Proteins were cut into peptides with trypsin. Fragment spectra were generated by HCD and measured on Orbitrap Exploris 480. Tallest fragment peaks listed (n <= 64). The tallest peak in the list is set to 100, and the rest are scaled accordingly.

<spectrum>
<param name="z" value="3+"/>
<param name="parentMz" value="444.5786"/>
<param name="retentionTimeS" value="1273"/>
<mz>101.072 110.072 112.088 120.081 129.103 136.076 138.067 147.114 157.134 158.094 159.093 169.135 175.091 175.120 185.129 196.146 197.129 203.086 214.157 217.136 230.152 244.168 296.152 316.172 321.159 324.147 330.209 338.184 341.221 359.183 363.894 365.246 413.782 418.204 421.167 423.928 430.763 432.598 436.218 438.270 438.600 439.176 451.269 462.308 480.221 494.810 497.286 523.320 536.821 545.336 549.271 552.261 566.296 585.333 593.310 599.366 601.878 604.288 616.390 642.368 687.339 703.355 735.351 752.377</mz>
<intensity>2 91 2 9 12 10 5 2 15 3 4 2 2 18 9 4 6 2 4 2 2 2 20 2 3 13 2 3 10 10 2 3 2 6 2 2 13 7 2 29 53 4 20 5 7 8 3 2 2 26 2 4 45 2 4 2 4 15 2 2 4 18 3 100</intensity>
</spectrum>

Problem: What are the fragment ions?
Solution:
* 147.114 = y1 +K
* 244.168 = y2 +P
* 341.221 = y3 +P
* 642.368 = y6 +GPF
* 480.221 = b4
* 593.310 = b5 +I
* 129.103 = y1-18
* 110.072 = immonium H
* 120.081 = immonium F

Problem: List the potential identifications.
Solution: {"LNHDIPGPFPPK": "98%"}

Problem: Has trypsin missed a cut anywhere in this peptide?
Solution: The peptide contains none.

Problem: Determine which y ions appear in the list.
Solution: y1, y2, y3 and y6.

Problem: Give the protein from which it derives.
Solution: Ribonuclease R (rnr, A0A4P6HIZ6, Solidesulfovibrio carbinolicus), residues 231 to 242.